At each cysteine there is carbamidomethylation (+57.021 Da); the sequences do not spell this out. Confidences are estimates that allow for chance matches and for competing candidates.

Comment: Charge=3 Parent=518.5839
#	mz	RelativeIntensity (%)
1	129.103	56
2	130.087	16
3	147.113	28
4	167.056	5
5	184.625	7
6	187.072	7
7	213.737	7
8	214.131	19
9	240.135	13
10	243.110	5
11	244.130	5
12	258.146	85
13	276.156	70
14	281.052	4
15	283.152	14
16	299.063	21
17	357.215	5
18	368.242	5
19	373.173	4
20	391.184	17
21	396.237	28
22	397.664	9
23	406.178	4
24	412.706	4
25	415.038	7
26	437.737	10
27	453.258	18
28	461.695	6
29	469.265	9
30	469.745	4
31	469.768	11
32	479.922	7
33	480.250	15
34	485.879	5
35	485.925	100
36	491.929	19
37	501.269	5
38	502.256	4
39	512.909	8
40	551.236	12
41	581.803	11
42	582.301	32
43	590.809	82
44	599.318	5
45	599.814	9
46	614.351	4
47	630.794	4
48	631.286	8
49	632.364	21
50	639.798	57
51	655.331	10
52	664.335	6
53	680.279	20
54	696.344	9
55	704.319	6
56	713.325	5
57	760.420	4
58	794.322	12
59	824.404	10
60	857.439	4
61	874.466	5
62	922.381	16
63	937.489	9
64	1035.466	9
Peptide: RGS[Phospho]IGENQIKDEK
Probability: 99%
Lower-ranked matches: none in contention
Formula: C60H105N20O26P
Monoisotopic mass: 1552.7247 Da
Mass error: +3.4 ppm
Explained intensity: 83%
Bonds covered: 9 of 12
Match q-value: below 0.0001
Protein's organism: Homo sapiens
Peak identities:
y1-18: 129.103
y1-17: 130.087
y1: 147.113
internal GE: 187.072
b2: 214.131
internal NQ: 243.110
internal KD: 244.130
y2-18: 258.146
y2: 276.156
b3-98: 283.152
internal IKD: 357.215
y3-18: 373.173
y3: 391.184
b4-98: 396.237
b7(2+): 397.664
b8-98(2+): 412.706
y7(2+): 437.737
b5-98: 453.258
b8(2+): 461.695
prec-98(3+): 485.925
y4-18: 501.269
y8(2+): 502.256
prec-17(3+): 512.909
b5: 551.236
b6-98: 582.301
b11-98(2+): 590.809
y5-18: 614.351
b11-18(2+): 630.794
b11-17(2+): 631.286
y5: 632.364
b11(2+): 639.798
b12-98(2+): 655.331
b6: 680.279
b7-98: 696.344
b12(2+): 704.319
y6: 760.420
b7: 794.322
b8-98: 824.404
y7-17: 857.439
y7: 874.466
b8: 922.381
b9-98: 937.489
b9: 1035.466

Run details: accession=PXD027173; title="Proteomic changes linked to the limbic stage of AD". The sample derives from Homo sapiens. Experimental condition: material: brain tissue, perirhinal cortex; clinical group: Alzheimer's disease (Braak stage III-IV); extract: Fe(III)-IMAC phosphopeptide enrichment. Digestion of the proteins employed trypsin. Run on Q Exactive HF, fragmented with HCD.